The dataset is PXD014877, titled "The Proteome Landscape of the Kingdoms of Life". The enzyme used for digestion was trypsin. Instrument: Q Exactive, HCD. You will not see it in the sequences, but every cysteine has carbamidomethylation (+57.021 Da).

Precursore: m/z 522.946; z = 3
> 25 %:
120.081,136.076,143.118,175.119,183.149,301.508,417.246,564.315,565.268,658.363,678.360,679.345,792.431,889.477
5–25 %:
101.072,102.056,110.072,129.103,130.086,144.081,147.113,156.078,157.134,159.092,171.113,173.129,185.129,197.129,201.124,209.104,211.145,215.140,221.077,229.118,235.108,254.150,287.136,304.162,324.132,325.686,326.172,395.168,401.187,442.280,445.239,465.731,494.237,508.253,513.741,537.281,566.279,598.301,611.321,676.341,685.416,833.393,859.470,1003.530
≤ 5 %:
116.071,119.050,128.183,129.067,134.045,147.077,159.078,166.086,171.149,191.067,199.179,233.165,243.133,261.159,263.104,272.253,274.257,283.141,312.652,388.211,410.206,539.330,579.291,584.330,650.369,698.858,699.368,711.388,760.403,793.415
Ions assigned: 175.119 y1; 304.162 y2; 417.246 y3; 564.315 y4; 679.345 y5; 792.431 y6; 889.477 y7; 445.239 y7++; 698.858 y12++; 171.113 b2; 494.237 b5; 565.268 b6; 283.141 b6++; 678.360 b7; 388.211 b8++; 1003.530 b10; 287.136 y2-NH3; 143.118 a2; 537.281 a6; 157.134 AL-CO internal; 183.149 LP-CO internal; 185.129 AL internal; 201.124 LD-CO internal; 209.104 HA internal; 211.145 LP internal; 215.140 LE-CO internal; 229.118 LD internal; 233.165 FL-CO internal; 235.108 DF-CO internal; 243.133 LE internal; 261.159 FL internal; 263.104 DF internal; 324.132 ADH internal; 326.172 PLD internal; 395.168 ADHA internal; 102.056 immonium E; 110.072 immonium H; 120.081 immonium F
Sequence: AVADHALPLDFLER - firm
Matched intensity: 67%
Backbone bonds with an ion: 10 of 13
Protein match: Programmed cell death protein 4 (LOC101749299, A0A8V0XPK1)
Location: 267-280
Species: Gallus gallus